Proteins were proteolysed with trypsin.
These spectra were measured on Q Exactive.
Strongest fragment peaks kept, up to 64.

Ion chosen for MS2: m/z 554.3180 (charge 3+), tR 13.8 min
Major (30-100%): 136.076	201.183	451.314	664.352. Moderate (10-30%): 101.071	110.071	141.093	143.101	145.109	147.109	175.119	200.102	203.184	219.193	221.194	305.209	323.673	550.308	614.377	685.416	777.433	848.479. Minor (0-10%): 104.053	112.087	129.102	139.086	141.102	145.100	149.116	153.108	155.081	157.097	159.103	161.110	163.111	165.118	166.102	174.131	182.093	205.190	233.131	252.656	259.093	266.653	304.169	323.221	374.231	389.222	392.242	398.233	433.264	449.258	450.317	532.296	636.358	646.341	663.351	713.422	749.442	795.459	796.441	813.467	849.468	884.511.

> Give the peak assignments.
101.071 = imm Q | 136.076 = imm Y | 200.102 = internal AQ | 305.209 = intact tag | 392.242 = b1 | 449.258 = b2 | 451.314 = y1 | 532.296 = b3-H2O | 550.308 = b3 | 614.377 = y2 | 636.358 = a4 | 646.341 = b4-H2O | 664.352 = b4 | 685.416 = y3 | 749.442 = a5 | 777.433 = b5 | 795.459 = y4-H2O | 796.441 = y4-NH3 | 813.467 = y4 | 848.479 = b6 | 884.511 = y5

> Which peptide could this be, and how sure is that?
(itraq8)-SGTNIAQAYK(itraq8) [very high, 99%]

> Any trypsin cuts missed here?
No site was missed.

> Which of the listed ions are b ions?
b1, b2, b3, b4, b5 and b6.